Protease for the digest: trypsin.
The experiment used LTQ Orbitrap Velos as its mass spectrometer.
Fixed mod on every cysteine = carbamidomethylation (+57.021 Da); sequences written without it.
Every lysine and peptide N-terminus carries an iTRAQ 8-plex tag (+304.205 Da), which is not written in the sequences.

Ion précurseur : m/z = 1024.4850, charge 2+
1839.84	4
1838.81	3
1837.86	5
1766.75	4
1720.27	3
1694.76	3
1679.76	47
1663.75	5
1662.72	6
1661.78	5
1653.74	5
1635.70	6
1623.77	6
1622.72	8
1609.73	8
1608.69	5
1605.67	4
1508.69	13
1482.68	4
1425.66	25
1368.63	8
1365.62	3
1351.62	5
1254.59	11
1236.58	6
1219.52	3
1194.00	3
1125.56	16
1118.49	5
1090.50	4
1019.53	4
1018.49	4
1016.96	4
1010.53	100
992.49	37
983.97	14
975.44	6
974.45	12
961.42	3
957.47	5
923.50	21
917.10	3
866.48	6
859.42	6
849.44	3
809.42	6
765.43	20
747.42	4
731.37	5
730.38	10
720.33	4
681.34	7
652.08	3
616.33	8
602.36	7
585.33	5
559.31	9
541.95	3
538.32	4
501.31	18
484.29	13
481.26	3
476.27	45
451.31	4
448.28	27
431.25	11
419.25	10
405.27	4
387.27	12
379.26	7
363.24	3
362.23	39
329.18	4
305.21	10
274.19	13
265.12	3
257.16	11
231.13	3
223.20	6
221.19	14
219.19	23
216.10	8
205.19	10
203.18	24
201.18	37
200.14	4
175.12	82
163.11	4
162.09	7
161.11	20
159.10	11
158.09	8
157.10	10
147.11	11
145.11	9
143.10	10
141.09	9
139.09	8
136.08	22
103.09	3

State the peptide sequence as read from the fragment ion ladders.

The precursor at m/z 1024.4850, charge 2+, has a neutral mass of 2046.955 Da.

y series | from C-terminus | start H2O + H+ (19.018):
y1 175.12: +156.10 = R
y2 274.19: +99.07 = V
y3 387.27: +113.08 = L/I
y4 501.31: +114.04 = N
y5 602.36: +101.05 = T
y6 765.43: +163.07 = Y
y7 866.48: +101.05 = T
y8 923.50: +57.02 = G
y9 1010.53: +87.03 = S
y10 1125.56: +115.03 = D
y11 1254.59: +129.03 = E
y12 1368.63: +114.04 = N
y13 1425.66: +57.03 = G
MH+ - last y ion: 622.30 = a stretch of undetermined residues

b ladder, read from the N-terminal end, beginning with a proton (1.007):
b1 362.23: +361.22 = G with the terminal +304.21
b2 476.27: +114.04 = N

The complement of y 1425.66 lies 147.04 from b 476.27: M(+15.99)

Assigned peptide GNM[+15.9949]GNEDSGTYTNLVR, theoretical mass 2046.958 Da. The ladders do not distinguish L from I.

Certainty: 99%
Marked peaks: 136.08: imm. Y, 158.09: y1-NH3, 175.12: y1, 216.10: internal TN, 257.16: y2-NH3, 274.19: y2, 329.18: internal TNL, 362.23: b1, 387.27: y3, 448.28: a2, 476.27: b2, 484.29: y4-NH3, 501.31: y4, 585.33: y5-NH3, 602.36: y5, 730.38: b5-CH4SO, 747.42: y6-H2O, 765.43: y6, 849.44: y7-NH3, 859.42: b6-CH4SO, 866.48: y7, 923.50: y8, 974.45: b7-CH4SO, 992.49: parent-CH4SO^2, 1010.53: y9, 1118.49: b9-CH4SO, 1125.56: y10, 1236.58: y11-H2O, 1254.59: y11, 1351.62: y12-NH3, 1368.63: y12, 1425.66: y13, 1508.69: y14-CH4SO